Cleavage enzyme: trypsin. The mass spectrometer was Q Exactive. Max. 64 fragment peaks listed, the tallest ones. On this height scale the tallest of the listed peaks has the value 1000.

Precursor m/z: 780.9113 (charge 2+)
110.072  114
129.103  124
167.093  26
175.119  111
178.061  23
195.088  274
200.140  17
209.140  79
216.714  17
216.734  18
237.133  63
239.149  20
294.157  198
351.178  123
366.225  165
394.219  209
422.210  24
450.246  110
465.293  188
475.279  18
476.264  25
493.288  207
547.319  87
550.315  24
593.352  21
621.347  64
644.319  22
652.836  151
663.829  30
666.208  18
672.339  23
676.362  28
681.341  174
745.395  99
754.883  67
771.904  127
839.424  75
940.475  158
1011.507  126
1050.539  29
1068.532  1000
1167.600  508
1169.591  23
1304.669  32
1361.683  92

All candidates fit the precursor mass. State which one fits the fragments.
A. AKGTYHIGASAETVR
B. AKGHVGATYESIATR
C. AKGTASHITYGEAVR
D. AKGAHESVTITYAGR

B. Counting the matched b and y ions gives 9 for A, 18 for B, 8 for C and 7 for D.

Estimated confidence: almost certain
Annotated peaks: 175.119: y1, 547.319: y5, 676.362: y6, 839.424: y7, 940.475: y8, 1011.507: y9, 1068.532: y10, 1167.600: y11, 1304.669: y12, 652.836: y12++, 1361.683: y13, 681.341: y13++, 745.395: y14++, 200.140: b2, 394.219: b4, 493.288: b5, 550.315: b6, 621.347: b7, 644.319: y12-NH3++, 672.339: y13-H2O++, 239.149: b3-H2O, 475.279: b5-H2O, 476.264: b5-NH3, 366.225: a4, 465.293: a5, 593.352: a7, 771.904: precursor-H2O++, 167.093: int. GH-CO, 195.088: int. GH, 209.140: int. HV-CO, 237.133: int. HV, 294.157: int. GHV, 351.178: int. GHVG, 110.072: imm. H